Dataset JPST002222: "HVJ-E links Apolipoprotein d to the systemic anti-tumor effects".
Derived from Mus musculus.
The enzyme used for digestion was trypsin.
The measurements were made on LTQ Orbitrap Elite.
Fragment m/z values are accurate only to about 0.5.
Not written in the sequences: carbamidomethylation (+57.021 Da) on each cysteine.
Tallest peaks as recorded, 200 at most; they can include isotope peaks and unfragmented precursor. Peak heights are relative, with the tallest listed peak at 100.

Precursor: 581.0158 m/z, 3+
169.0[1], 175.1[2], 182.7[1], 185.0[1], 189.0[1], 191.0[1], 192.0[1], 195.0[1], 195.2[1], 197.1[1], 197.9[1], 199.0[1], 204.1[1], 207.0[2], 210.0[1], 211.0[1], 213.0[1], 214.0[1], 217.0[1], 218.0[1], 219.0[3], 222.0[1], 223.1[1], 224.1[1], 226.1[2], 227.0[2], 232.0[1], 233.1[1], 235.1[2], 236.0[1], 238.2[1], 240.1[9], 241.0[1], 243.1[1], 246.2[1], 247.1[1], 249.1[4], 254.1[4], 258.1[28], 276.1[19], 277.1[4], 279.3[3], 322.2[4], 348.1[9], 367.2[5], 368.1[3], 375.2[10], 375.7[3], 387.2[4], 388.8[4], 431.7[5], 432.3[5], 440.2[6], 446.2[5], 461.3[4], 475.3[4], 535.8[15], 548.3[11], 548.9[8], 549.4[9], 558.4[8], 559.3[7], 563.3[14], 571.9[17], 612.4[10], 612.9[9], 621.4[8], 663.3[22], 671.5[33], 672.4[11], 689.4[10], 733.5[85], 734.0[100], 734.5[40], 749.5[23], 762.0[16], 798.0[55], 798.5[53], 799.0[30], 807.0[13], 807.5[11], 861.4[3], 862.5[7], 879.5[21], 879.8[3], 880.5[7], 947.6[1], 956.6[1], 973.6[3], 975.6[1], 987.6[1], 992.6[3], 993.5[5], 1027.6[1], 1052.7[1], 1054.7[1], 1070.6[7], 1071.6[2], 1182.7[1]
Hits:
* CLFHLPIALLLKFR [90%]
PTMs: only the fixed ones; From protein: Solute carrier family 35 member G3 (Slc35g3, Q5F297); Residues: 79-92; Taxon: Mus musculus; Observed mass: 1740.026 Da; Residues whose order the peaks leave open: C1-L2, F3-H4, I7-L10, L11-K12
Identified fragments: 175.1 y1 | 322.2 y2 | 535.8 y9^2 | 558.4 b4 | 563.3 y4 | 671.5 b5 | 672.4 b5 13C | 734.0 y12^2 | 973.6 y8 | 1070.6 y9 | 1071.6 y9 13C